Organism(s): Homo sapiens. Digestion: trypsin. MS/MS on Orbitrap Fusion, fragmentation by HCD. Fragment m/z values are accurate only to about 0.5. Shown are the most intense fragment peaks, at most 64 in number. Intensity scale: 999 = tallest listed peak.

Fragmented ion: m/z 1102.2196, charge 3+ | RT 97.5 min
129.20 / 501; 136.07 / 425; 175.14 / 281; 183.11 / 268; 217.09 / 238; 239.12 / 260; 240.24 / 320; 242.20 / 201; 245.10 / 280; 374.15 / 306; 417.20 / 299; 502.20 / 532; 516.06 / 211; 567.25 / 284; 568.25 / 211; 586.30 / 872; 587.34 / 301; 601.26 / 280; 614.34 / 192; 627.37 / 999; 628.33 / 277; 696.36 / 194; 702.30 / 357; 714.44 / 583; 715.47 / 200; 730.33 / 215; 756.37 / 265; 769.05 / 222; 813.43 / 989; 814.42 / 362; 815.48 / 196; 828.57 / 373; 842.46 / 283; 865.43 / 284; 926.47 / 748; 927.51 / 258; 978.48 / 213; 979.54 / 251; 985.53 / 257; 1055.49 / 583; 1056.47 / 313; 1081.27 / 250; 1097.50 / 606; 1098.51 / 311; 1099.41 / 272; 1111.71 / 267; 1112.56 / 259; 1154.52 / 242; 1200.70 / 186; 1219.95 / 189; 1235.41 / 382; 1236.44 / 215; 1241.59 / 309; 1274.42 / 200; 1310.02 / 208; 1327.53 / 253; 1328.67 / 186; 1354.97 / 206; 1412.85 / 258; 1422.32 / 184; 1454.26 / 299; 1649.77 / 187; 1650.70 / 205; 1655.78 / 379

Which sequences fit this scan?
  KASQTSVYLQEWDIPFEQVELGEPIGQGR: 0.99

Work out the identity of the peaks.
- imm Y, 136.07
- y1, 175.14
- b2-NH3, 183.11
- y4, 417.20
- b6-NH3, 586.30
- b6-NH3 M+1, 587.34
- y6, 627.37
- y6 M+1, 628.33
- b7, 702.30
- y7, 756.37
- b13 2+, 769.05
- y8, 813.43
- y8 M+1, 814.42
- y15 2+, 828.57
- b8, 865.43
- y9, 926.47
- y9 M+1, 927.51
- b9, 978.48
- y10, 1055.49
- y10 M+1, 1056.47
- y11, 1154.52
- b14, 1649.77
- b14 M+1, 1650.70
- y15, 1655.78

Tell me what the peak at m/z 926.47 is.
The identity of the m/z 926.47 peak is y9: the last 9 residues (LGEPIGQGR), charge 1+.

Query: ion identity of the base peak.
The ion at m/z 627.37 is y6, corresponding to the last 6 residues (PIGQGR), charge 1+.